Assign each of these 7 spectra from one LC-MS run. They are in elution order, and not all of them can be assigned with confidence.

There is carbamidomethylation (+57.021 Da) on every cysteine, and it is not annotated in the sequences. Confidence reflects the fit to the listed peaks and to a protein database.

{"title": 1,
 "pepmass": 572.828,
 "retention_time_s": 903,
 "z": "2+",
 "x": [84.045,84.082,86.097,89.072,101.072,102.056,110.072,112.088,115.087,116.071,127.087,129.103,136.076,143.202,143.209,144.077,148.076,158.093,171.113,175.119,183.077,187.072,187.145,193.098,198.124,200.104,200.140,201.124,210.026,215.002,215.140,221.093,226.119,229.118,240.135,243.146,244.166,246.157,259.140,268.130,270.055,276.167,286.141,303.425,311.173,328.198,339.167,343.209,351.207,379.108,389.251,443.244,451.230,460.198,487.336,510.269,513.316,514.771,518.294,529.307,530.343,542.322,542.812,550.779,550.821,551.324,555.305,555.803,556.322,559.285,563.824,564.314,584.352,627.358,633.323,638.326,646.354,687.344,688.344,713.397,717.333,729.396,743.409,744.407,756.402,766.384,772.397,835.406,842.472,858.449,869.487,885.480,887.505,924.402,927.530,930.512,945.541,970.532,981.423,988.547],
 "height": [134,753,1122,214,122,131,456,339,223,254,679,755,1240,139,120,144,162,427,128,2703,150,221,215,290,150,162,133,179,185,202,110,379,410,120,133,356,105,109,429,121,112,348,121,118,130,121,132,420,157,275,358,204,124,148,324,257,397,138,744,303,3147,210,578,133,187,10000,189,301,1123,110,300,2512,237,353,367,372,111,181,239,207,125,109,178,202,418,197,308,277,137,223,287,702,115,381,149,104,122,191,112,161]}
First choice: AK(carb)LRDEITR
Match confidence: low
Other possibilities: (carb)-AKLRDEITR - very low
Localization is not certain.
From protein: Outer membrane protein assembly factor BamA (NITINOP_3137, A0A0S4KXM9)
Assignments (first sequence): 175.12 y1 | 276.17 y2 | 389.25 y3 | 518.29 y4 | 633.32 y5 | 243.15 b2 | 627.36 b5 | 756.40 b6 | 869.49 b7 | 970.53 b8 | 158.09 y1-NH3 | 259.14 y2-NH3 | 772.40 y6-NH3 | 885.48 y7-NH3 | 443.24 y7-NH3 2+ | 226.12 b2-NH3 | 563.82 precursor-H2O 2+ | 564.31 precursor-NH3 2+ | 556.32 int. K(carb)LRD | 84.05 immonium E-H2O | 86.10 immonium L/I | 102.06 immonium E | 112.09 immonium R-NH3

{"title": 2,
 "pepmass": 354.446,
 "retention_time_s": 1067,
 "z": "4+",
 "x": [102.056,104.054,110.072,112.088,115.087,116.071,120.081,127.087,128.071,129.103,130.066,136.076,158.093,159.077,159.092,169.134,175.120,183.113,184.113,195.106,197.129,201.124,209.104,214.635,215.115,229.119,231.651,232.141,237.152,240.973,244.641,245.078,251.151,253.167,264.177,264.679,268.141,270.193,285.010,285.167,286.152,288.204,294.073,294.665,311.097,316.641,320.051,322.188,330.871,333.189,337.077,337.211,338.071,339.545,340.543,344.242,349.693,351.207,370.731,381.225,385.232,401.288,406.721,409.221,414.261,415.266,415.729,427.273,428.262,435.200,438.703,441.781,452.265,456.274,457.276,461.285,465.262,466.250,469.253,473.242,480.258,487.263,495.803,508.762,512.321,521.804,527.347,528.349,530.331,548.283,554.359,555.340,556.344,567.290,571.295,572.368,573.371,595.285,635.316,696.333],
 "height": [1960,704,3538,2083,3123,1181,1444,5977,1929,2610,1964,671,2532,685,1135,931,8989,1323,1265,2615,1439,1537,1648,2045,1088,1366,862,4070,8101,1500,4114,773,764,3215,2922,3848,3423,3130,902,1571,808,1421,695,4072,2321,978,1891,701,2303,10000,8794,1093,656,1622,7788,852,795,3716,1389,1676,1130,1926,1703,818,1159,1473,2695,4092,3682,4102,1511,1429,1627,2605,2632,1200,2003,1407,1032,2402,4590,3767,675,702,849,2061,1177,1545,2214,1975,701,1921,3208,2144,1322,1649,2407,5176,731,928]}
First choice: QRLADELDAARR as its M+1 isotope
Match confidence: very high
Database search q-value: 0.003
From protein: Putative Outer membrane protein, OmpA/MotB family (NITINOP_3176, A0A0S4L0I5)
Residues whose order the peaks leave open: Q1-R2, A9-R11
Assignments: 175.12 y1 | 237.15 y4 2+ | 294.67 y5 2+ | 351.21 y6 2+ | 415.73 y7 2+ | 473.24 y8 2+ | 508.76 y9 2+ | 285.17 b2 | 158.09 y1-NH3 | 385.23 y3-NH3 | 456.27 y4-NH3 | 571.30 y5-NH3 | 286.15 y5-NH3 2+ | 406.72 y7-H2O 2+ | 268.14 b2-NH3 | 381.23 b3-NH3 | 452.27 b4-NH3 | 567.29 b5-NH3 | 696.33 b6-NH3 | 349.69 precursor-H2O 4+ | 102.06 immonium E | 112.09 immonium R-NH3

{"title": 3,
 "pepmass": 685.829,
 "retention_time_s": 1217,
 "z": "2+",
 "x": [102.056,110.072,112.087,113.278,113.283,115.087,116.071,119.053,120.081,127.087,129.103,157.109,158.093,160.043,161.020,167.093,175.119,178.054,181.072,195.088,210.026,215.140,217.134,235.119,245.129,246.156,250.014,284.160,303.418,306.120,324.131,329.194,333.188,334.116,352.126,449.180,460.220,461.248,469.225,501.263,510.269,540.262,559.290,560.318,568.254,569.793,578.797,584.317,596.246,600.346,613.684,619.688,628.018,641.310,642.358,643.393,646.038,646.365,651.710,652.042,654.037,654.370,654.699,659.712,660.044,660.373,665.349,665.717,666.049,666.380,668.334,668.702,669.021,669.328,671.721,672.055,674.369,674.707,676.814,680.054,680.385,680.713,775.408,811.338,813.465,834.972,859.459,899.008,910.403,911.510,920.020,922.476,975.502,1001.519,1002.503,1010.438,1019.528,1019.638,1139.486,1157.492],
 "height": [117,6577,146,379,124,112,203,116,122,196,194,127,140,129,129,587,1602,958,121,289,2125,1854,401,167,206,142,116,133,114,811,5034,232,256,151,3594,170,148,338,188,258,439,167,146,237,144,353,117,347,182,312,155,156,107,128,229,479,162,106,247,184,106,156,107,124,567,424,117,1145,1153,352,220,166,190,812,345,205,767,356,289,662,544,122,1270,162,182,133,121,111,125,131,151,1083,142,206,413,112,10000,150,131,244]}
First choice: (fo)-EGHPFTNVQSAR
Match confidence: moderate
Assignments: 175.12 y1 | 246.16 y2 | 333.19 y3 | 461.25 y4 | 560.32 y5 | 775.41 y7 | 922.48 y8 | 1019.53 y9 | 510.27 y9 2+ | 578.80 y10 2+ | 352.13 b3 | 449.18 b4 | 596.25 b5 | 811.34 b7 | 910.40 b8 | 157.11 y1-H2O | 158.09 y1-NH3 | 1001.52 y9-H2O | 1002.50 y9-NH3 | 501.26 y9-H2O 2+ | 569.79 y10-H2O 2+ | 334.12 b3-H2O | 324.13 a3 | 568.25 a5 | 167.09 int. GH-CO | 195.09 int. GH | 217.13 int. PF-CO | 235.12 int. HP | 245.13 int. PF | 460.22 int. PFTN | 559.29 int. PFTNV | 102.06 immonium E | 110.07 immonium H | 112.09 immonium R-NH3 | 120.08 immonium F

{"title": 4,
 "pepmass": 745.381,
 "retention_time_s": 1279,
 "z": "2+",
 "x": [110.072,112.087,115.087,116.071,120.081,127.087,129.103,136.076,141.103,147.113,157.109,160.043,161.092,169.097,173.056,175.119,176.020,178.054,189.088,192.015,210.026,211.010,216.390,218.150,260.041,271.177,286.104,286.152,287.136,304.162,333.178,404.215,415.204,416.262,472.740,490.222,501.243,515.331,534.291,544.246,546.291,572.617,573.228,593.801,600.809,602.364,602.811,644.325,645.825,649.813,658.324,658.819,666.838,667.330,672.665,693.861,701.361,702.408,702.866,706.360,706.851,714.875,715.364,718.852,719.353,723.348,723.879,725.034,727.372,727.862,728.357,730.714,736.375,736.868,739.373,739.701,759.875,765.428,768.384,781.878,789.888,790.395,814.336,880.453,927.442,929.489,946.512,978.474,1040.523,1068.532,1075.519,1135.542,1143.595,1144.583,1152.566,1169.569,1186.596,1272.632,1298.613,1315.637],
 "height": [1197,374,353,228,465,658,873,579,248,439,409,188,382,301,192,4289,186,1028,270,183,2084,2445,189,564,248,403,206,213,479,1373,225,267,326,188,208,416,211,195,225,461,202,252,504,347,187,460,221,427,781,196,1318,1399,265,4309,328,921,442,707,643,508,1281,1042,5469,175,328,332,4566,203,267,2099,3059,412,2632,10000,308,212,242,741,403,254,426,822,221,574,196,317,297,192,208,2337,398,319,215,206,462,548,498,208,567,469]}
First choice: unidentified

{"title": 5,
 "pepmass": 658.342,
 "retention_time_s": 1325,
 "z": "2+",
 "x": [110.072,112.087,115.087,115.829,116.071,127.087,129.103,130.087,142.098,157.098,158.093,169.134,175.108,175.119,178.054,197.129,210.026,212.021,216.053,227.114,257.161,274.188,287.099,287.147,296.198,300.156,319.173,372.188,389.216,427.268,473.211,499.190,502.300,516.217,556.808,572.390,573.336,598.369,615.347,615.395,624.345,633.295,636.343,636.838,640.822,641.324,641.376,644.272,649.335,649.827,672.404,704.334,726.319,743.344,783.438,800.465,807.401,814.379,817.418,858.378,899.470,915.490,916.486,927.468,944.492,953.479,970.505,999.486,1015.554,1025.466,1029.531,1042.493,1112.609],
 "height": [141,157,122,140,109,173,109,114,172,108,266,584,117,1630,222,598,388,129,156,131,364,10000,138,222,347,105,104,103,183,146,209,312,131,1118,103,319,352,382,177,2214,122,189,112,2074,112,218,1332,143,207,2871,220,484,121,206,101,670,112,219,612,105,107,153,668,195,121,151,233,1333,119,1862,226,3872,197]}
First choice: (carb)-SRNDQVALDVR
Match confidence: high
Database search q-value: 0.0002
From protein: Argininosuccinate lyase (argH, A0A0S4KSE4)
Residues whose order the peaks leave open: S1-R2
Assignments: 175.12 y1 | 274.19 y2 | 389.22 y3 | 502.30 y4 | 573.34 y5 | 672.40 y6 | 800.47 y7 | 915.49 y8 | 1029.53 y9 | 287.15 b2 | 516.22 b4 | 644.27 b5 | 743.34 b6 | 814.38 b7 | 927.47 b8 | 1042.49 b9 | 158.09 y1-NH3 | 257.16 y2-NH3 | 372.19 y3-NH3 | 783.44 y7-NH3 | 499.19 b4-NH3 | 726.32 b6-NH3 | 1025.47 b9-NH3 | 899.47 a8 | 649.34 precursor-H2O 2+ | 649.83 precursor-NH3 2+ | 300.16 int. ALD | 112.09 immonium R-NH3

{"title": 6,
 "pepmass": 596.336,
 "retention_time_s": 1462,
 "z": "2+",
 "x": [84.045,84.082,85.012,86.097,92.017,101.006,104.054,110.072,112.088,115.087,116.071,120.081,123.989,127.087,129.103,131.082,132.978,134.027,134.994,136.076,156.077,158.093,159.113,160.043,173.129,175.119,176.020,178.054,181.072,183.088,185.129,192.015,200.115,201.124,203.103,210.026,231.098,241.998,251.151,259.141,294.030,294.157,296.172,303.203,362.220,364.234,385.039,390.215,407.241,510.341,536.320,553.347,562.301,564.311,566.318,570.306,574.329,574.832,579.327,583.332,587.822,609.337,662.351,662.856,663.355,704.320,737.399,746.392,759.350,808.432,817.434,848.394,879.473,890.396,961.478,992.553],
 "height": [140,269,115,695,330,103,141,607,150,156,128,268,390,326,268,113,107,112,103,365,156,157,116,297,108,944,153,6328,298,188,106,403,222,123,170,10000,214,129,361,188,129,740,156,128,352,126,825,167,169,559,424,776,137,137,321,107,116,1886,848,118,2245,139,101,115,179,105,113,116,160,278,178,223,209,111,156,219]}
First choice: (carb)-RLAAQYAVTR
Match confidence: moderate
Assignments: 175.12 y1 | 609.34 y5 | 737.40 y6 | 808.43 y7 | 879.47 y8 | 992.55 y9 | 200.12 b1 | 583.33 b5 | 746.39 b6 | 817.43 b7 | 158.09 y1-NH3 | 259.14 y2-NH3 | 296.17 b2-NH3 | 587.82 precursor-NH3 2+ | 84.05 immonium Q-NH3 | 86.10 immonium L/I | 112.09 immonium R-NH3 | 136.08 immonium Y

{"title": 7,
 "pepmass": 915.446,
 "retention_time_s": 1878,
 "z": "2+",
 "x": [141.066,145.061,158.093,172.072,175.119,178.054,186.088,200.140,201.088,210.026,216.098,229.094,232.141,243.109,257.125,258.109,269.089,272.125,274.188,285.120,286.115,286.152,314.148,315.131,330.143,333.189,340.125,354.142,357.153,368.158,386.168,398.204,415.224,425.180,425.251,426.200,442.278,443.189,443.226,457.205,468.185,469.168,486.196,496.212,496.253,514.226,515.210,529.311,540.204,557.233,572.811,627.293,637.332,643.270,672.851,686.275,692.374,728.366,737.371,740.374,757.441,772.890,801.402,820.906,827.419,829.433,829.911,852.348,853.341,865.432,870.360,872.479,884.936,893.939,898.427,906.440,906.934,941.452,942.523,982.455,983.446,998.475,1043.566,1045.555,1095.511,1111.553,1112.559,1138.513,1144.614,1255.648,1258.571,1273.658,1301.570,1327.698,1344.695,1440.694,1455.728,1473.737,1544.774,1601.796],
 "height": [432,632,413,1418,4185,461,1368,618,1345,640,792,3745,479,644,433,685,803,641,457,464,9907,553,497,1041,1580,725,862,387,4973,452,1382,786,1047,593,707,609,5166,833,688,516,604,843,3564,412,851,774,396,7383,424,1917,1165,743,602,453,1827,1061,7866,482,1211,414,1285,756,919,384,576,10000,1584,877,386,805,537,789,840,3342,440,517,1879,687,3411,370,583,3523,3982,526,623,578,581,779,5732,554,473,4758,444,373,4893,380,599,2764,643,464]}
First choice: (carb)-GAGGAEAETTLHYSPAVR
Match confidence: high
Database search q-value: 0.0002
From protein: Dihydrolipoamide acetyltransferase component of pyruvate dehydrogenase complex (NITINOP_0947, A0A0S4KWC8)
Residues whose order the peaks leave open: P15-A16
Assignments: 175.12 y1 | 274.19 y2 | 442.28 y4 | 529.31 y5 | 692.37 y6 | 829.43 y7 | 942.52 y8 | 1043.57 y9 | 1144.61 y10 | 572.81 y10 2+ | 1273.66 y11 | 637.33 y11 2+ | 1344.70 y12 | 672.85 y12 2+ | 1473.74 y13 | 737.37 y13 2+ | 1544.77 y14 | 772.89 y14 2+ | 1601.80 y15 | 801.40 y15 2+ | 829.91 y16 2+ | 865.43 y17 2+ | 172.07 b2 | 229.09 b3 | 286.12 b4 | 357.15 b5 | 486.20 b6 | 557.23 b7 | 686.28 b8 | 1138.51 b12 | 1301.57 b13 | 158.09 y1-NH3 | 425.25 y4-NH3 | 1255.65 y11-H2O | 1455.73 y13-H2O | 728.37 y13-H2O 2+ | 820.91 y16-H2O 2+ | 468.19 b6-H2O | 870.36 b10-H2O | 983.45 b11-H2O | 906.44 precursor-H2O 2+ | 906.93 precursor-NH3 2+ | 186.09 int. AGG | 201.09 int. AE | 257.13 int. AGGA | 258.11 int. GAE | 272.13 int. AEA | 315.13 int. GGAE

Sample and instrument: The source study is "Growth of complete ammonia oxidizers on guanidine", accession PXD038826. The specimen is from Candidatus Nitrospira inopinata. Digested with trypsin. Data were collected with HCD fragmentation on Q Exactive HF.